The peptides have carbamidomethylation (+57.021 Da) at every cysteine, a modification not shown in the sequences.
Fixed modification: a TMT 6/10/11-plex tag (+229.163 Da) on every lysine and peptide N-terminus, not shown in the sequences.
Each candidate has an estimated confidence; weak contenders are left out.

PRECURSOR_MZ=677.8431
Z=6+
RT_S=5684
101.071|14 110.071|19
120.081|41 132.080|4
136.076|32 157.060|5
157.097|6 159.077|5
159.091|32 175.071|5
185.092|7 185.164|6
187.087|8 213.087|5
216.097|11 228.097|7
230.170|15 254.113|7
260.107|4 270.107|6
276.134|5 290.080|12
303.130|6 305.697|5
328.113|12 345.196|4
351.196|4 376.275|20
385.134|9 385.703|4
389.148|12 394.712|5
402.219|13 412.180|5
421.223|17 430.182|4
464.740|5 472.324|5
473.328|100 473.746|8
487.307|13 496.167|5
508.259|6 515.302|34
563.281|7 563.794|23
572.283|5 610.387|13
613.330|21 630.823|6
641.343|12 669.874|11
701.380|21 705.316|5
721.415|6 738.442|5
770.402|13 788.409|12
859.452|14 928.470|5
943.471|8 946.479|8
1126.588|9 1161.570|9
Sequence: DGLWSASSQVVLPSSSAFQGPDDYLVCEVQHPK (0.99)
Molecular formula: C175[13C]8H279N43[15N]2O57S | Calculated monoisotopic mass: 4061.0246 Da | Intensity explained: 82% | Cleavages seen: 16 of 32 | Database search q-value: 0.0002 | Observed mass: 4061.015 Da
Assigned peaks: 376.275 -> y1; 473.328 -> y2; 610.387 -> y3; 305.697 -> y3^2+; 738.442 -> y4; 1126.588 -> y7; 563.794 -> y7^2+; 613.330 -> y8^2+; 669.874 -> y9^2+; 943.471 -> y14^2+; 345.196 -> b1; 402.219 -> b2; 515.302 -> b3; 701.380 -> b4; 788.409 -> b5; 859.452 -> b6; 946.479 -> b7; 1161.570 -> b9; 721.415 -> y4-17; 770.402 -> b5-18; 928.470 -> b7-18; 487.307 -> a3; 157.060 -> int. SS-18; 157.097 -> int. PS-28; 159.077 -> int. SA; 175.071 -> int. SS; 185.092 -> int. PS; 213.087 -> int. PD; 216.097 -> int. SQ; 260.107 -> int. VC; 270.107 -> int. GPD; 276.134 -> int. FQ; 290.080 -> int. CE; 303.130 -> int. SSQ; 328.113 -> int. PDD; 385.134 -> int. GPDD; 389.148 -> int. VCE; 101.071 -> imm. Q; 110.071 -> imm. H; 120.081 -> imm. F; 136.076 -> imm. Y; 159.091 -> imm. W; 230.170 -> whole tag

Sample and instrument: Species sampled: Bos taurus. Recorded for this sample: strain: Holstein; material: blood plasma. The sample was digested using trypsin. Instrument used: Q Exactive Plus.